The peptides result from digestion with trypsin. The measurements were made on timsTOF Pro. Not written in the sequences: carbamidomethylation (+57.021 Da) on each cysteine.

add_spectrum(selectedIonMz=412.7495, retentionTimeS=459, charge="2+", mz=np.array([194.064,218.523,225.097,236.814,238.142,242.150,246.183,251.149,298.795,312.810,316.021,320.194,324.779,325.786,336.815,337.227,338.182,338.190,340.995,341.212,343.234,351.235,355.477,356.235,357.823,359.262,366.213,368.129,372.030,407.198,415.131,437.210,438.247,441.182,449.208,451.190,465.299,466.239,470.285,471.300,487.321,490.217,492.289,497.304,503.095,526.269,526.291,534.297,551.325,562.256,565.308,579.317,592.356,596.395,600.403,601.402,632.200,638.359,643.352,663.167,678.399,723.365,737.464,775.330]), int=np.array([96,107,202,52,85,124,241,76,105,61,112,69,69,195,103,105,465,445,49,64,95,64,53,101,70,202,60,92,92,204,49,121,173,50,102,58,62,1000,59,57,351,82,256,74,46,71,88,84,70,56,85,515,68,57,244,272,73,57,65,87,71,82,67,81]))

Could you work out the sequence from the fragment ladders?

The precursor's neutral mass is 823.484 Da, given m/z 412.7495 and charge 2+.

Here is the y series, read from the C-terminus and starting from water plus a proton (19.018):
y2 246.183: +227.165 = a gap (could be K + V, in either order)
y3 359.262: +113.079 = L/I
y4 487.321: +128.059 = Q
y5 600.403: +113.082 = L/I
y6 737.464: +137.061 = H
How far from the last y ion to MH+? 87.03 = S

b ladder as read from the N-terminus, with a proton (1.007) as the base:
b2 225.097: +224.090 = a gap (could be H + S, in either order)
b3 338.182: +113.085 = L/I
b4 466.239: +128.057 = Q
b5 579.317: +113.078 = L/I
b6 678.399: +99.082 = V
From the final b ion to the full peptide (MH+, water subtracted): 128.08 = K

The matching sequence is SHIQLVK, which has a calculated mass of 823.492 Da. The steps do not tell L from I, so the letters chosen there are not shown by the ladders.

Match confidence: confident, 99%
Fragment matches:
246.183 → y2
359.262 → y3
487.321 → y4
600.403 → y5
737.464 → y6
225.097 → b2
338.182 → b3
466.239 → b4
579.317 → b5
678.399 → b6
449.208 → b4-NH3
438.247 → a4
551.325 → a5
242.150 → internal-IQ
251.149 → internal-HI
492.289 → internal-HIQL